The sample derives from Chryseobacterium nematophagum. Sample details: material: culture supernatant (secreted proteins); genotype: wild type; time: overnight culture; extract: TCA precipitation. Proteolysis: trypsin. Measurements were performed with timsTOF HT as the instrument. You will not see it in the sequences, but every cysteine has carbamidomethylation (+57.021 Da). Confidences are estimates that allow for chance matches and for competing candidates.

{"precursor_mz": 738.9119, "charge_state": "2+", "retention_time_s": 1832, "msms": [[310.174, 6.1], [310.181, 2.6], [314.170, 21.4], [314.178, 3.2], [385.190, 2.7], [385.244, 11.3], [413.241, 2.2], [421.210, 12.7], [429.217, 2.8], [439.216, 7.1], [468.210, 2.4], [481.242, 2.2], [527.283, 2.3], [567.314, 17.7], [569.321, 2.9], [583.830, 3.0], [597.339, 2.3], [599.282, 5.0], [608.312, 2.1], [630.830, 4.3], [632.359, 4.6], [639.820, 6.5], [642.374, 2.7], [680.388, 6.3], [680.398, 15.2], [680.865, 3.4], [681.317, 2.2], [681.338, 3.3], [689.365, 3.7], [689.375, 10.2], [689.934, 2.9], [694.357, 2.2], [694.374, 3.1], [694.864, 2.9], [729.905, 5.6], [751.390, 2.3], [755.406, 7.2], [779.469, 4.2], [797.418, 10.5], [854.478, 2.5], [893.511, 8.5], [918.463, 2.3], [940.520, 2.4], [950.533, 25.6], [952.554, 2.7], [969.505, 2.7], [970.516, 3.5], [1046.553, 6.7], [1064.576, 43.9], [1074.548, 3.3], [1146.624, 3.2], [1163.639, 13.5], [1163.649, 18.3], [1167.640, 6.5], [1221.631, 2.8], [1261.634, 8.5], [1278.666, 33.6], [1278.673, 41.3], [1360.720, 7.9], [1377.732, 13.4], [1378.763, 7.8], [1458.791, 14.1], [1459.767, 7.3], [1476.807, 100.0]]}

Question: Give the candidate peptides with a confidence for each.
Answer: VVDVNGNVLKEYK
Chance of being right: 0.99

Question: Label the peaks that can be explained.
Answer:
- 310.174: y2
- 314.170: b3
- 385.244: a4
- 413.241: b4
- 421.210: y3-H2O
- 439.216: y3
- 527.283: b5
- 567.314: y4
- 630.830: y11-H2O^2+
- 680.398: y5
- 680.865: y12-NH3^2+
- 681.317: b7-NH3
- 689.375: y12^2+
- 729.905: parent-H2O^2+
- 779.469: y6
- 797.418: b8
- 893.511: y7
- 950.533: y8
- 1046.553: y9-H2O
- 1064.576: y9
- 1146.624: y10-NH3
- 1163.639: y10
- 1167.640: b11
- 1261.634: y11-NH3
- 1278.666: y11
- 1360.720: y12-NH3
- 1377.732: y12
- 1476.807: parent

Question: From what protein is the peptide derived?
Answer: RHS repeat protein (D1632_14120, A0A3M7LB16), residues 999 to 1011; the same sequence is also encoded elsewhere (other genes: 1).